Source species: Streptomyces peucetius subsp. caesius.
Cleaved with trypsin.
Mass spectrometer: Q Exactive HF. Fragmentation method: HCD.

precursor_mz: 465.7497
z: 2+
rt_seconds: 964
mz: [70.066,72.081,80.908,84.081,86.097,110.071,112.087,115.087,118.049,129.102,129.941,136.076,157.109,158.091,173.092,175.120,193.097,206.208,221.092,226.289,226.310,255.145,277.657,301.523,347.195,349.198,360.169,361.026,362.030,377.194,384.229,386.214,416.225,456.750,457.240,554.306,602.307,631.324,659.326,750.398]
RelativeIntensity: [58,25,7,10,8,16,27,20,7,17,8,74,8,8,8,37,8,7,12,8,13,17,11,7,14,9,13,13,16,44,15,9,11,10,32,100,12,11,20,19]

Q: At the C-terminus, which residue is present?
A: R (arginine).

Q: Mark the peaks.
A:
- 70.066: P immonium
- 112.087: R-NH3 immonium
- 136.076: Y immonium
- 157.109: y1-H2O
- 158.091: y1-NH3
- 175.120: y1
- 193.097: a2
- 221.092: b2
- 255.145: y2-NH3
- 277.657: y6^2
- 347.195: y7-NH3^2
- 349.198: a3
- 360.169: b3-NH3
- 377.194: b3
- 386.214: y4
- 456.750: p-H2O^2
- 457.240: p-NH3^2
- 554.306: y6
- 602.307: b6
- 659.326: b7
- 750.398: y8-NH3

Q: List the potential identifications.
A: YGRPAGGPR (prob. 99%)

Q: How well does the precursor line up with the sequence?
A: Theoretical m/z = 465.7489, thus error = +1.8 ppm.